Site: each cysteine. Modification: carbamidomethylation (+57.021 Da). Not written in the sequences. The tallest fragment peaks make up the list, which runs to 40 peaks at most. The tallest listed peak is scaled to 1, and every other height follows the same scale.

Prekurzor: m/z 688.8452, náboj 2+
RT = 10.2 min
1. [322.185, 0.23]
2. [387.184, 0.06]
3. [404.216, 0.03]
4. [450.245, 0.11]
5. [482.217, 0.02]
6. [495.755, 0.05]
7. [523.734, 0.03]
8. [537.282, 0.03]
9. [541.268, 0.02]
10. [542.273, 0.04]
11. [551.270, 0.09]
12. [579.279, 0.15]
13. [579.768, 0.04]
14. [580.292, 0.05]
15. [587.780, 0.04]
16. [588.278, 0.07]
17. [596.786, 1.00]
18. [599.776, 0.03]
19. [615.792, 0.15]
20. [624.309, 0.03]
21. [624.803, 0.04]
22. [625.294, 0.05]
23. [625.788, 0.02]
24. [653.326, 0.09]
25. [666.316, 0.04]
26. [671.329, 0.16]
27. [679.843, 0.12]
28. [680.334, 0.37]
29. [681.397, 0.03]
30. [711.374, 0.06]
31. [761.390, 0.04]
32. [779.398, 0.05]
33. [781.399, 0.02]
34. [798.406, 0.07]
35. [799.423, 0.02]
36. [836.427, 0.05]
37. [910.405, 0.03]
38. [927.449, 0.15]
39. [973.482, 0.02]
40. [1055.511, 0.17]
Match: AIHQESIGHQEK (confident)
Modified residues: none
Chemical formula: C58H93N19O20
Calculated mass: 1375.6844 Da
Cleavages seen: 11 of 11
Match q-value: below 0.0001
Fragment ions: 596.786 [y10^2+]; 680.334 [precursor-NH3^2+]; 322.185 [b3]; 1055.511 [y9]; 579.279 [b5]; 615.792 [b11^2+]; 927.449 [y8]; 679.843 [precursor-H2O^2+]; 450.245 [b4]; 653.326 [y11^2+]; 551.270 [b10^2+]; 588.278 [y10-NH3^2+]; 798.406 [y7]; 387.184 [y3-NH3]; 711.374 [y6]; 779.398 [b7]; 836.427 [b8]; 761.390 [b7-H2O]; 542.273 [b10-H2O^2+]; 587.780 [y10-H2O^2+]; 666.316 [b6]; 404.216 [y3]; 541.268 [y4]; 973.482 [b9]

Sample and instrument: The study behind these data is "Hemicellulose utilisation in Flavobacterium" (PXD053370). This one is from Flavobacterium sp. F52. Recorded for this sample: material: whole cells; medium: minimal A medium with glucose. enzyme=trypsin. MS instrument: Orbitrap Fusion.